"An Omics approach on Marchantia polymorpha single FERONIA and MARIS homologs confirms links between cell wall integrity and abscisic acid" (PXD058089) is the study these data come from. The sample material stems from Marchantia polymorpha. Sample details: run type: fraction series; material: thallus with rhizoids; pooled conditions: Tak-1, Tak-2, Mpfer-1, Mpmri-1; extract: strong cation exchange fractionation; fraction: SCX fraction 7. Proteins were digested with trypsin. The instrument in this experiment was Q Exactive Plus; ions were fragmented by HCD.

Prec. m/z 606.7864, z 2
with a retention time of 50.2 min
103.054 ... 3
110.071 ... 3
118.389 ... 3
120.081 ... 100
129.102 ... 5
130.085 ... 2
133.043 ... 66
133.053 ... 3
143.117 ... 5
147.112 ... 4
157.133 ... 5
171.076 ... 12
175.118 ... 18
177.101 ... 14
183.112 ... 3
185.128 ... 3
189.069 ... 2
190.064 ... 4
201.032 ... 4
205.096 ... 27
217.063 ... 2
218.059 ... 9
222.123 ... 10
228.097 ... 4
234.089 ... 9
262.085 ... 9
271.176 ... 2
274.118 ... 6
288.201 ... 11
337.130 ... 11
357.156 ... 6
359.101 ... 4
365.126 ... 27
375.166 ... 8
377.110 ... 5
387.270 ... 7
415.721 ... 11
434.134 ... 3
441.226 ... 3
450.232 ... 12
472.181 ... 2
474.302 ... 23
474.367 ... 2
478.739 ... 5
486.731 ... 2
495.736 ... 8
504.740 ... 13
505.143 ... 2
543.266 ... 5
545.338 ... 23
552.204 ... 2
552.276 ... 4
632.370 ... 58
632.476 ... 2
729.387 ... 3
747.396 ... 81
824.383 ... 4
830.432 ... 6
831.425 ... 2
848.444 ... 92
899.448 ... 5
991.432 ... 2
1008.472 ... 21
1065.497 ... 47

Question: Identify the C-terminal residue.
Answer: Arginine (R).

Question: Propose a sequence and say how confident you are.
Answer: FGC[Carbamidomethyl]TDSASVLR (99%)

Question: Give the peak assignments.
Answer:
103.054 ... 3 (?)
110.071 ... 3 (?)
118.389 ... 3 (?)
120.081 ... 100 (Imm-F)
129.102 ... 5 (?)
130.085 ... 2 (?)
133.043 ... 66 (Imm-C(cam))
133.053 ... 3 (?)
143.117 ... 5 (?)
147.112 ... 4 (?)
157.133 ... 5 (?)
171.076 ... 12 (?)
175.118 ... 18 (y1)
177.101 ... 14 (a2)
183.112 ... 3 (?)
185.128 ... 3 (?)
189.069 ... 2 (?)
190.064 ... 4 (internal-GC[Carbamidomethyl]-CO)
201.032 ... 4 (?)
205.096 ... 27 (b2)
217.063 ... 2 (?)
218.059 ... 9 (internal-GC[Carbamidomethyl])
222.123 ... 10 (?)
228.097 ... 4 (?)
234.089 ... 9 (internal-C[Carbamidomethyl]T-CO)
262.085 ... 9 (internal-C[Carbamidomethyl]T)
271.176 ... 2 (y2-NH3)
274.118 ... 6 (?)
288.201 ... 11 (y2)
337.130 ... 11 (a3)
357.156 ... 6 (?)
359.101 ... 4 (internal-C[Carbamidomethyl]TD-H2O)
365.126 ... 27 (b3)
375.166 ... 8 (?)
377.110 ... 5 (internal-C[Carbamidomethyl]TD)
387.270 ... 7 (y3)
415.721 ... 11 (y8-H2O++)
434.134 ... 3 (internal-GC[Carbamidomethyl]TD)
441.226 ... 3 (?)
450.232 ... 12 (?)
472.181 ... 2 (?)
474.302 ... 23 (y4)
474.367 ... 2 (?)
478.739 ... 5 (?)
486.731 ... 2 (?)
495.736 ... 8 (y9-H2O++)
504.740 ... 13 (y9++)
505.143 ... 2 (?)
543.266 ... 5 (?)
545.338 ... 23 (y5)
552.204 ... 2 (?)
552.276 ... 4 (?)
632.370 ... 58 (y6)
632.476 ... 2 (?)
729.387 ... 3 (y7-H2O)
747.396 ... 81 (y7)
824.383 ... 4 (?)
830.432 ... 6 (y8-H2O)
831.425 ... 2 (y8-NH3)
848.444 ... 92 (y8)
899.448 ... 5 (?)
991.432 ... 2 (?)
1008.472 ... 21 (y9)
1065.497 ... 47 (y10)

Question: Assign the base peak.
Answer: Assignment for m/z 120.081: Imm-F, i.e. the immonium ion of phenylalanine.

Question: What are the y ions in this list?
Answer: y1, y2, y3, y4, y5, y6, y7, y8, y9 and y10.